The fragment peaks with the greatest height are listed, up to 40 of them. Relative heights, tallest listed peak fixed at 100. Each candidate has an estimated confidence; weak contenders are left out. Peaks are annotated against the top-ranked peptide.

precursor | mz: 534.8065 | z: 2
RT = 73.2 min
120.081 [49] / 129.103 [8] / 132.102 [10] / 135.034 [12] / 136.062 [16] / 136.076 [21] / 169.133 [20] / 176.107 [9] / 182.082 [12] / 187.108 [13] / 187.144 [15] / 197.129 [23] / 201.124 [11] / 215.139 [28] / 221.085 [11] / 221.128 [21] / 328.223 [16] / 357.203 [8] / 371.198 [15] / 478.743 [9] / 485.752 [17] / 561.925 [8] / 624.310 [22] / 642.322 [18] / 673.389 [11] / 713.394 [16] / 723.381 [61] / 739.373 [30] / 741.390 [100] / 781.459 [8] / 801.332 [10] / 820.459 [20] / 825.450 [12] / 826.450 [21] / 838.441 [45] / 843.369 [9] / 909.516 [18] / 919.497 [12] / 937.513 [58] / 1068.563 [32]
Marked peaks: b6 741.39, b6-H2O 723.38, b8 937.51, b7 838.44, internal VP 197.13, b5-H2O 624.31, internal VP-CO 169.13, b5 642.32, a8 909.52, a6 713.39, y3 328.22, b8-H2O 919.50, y1 132.10
Top hit: EQIRDVPVL
Certainty: 0.98
Theoretical neutral mass: 1067.5975 Da
Matched intensity: 49%
Cleavages seen: 4 of 8
From protein: Pre-mRNA-processing-splicing factor 8 (PRPF8, Q6P2Q9)
Observed mass: 1067.598 Da
Residues the ladder does not order: E1-D5

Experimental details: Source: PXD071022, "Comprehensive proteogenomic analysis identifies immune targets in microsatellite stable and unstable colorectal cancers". Sampled organism(s): Homo sapiens. Experimental condition: material: primary tumor tissue (colon); clinical group: colorectal adenocarcinoma; extract: HLA class I peptides (W6/32 immunoprecipitation). Enzyme field: none; sample not digested. Spectra from Orbitrap Ascend.